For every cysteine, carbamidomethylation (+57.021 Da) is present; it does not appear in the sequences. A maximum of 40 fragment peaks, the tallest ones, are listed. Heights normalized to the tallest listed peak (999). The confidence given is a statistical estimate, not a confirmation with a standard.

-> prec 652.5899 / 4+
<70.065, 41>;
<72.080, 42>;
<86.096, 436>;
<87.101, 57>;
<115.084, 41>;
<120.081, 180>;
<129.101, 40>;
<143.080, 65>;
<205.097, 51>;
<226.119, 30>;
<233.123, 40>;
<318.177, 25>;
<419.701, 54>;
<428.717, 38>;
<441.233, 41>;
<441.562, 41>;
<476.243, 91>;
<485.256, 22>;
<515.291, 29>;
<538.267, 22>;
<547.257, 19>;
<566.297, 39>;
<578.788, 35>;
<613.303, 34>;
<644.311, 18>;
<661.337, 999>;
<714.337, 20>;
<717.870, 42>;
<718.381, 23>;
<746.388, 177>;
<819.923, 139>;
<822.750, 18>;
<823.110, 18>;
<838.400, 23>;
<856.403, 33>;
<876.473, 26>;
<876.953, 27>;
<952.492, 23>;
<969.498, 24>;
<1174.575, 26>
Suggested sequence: [+43.0058]-VDKPQSGTLFGIPYNFERPSVGR [unlikely]
Annotation: P immonium 70.065; V immonium 72.080; L/I immonium 86.096; L/I immonium M+1 87.101; F immonium 120.081; b1 143.080; internal FG 205.097; internal PQ 226.119; b4-H2O^2 233.123; b8-H2O^2 419.701; b8^2 428.717; y11^3 441.233; b9-H2O^2 476.243; b9^2 485.256; y5 515.291; b11-NH3^2 578.788; y11^2 661.337; y12^2 717.870; y13^2 746.388; y14^2 819.923; b8-H2O 838.400; b8 856.403; y15^2 876.473; b9-NH3 952.492; b9 969.498

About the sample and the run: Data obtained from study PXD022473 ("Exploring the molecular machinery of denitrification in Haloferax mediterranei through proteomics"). Source organism: Haloferax mediterranei ATCC 33500. Experimental condition: strain: R-4 (ATCC 33500); material: membrane fraction (detergent micelles); genotype: wild type; treatment: anaerobic with 50 mM nitrate (denitrifying); time: 6 days anaerobic incubation; medium: 20% salt water with 0.5% yeast extract; extract: Triton X-100 solubilised membrane proteins; method: reversed-phase peptide LC, positive ESI QTOF, Auto MS/MS. The protease here was trypsin. Tandem mass spectra were obtained by CID.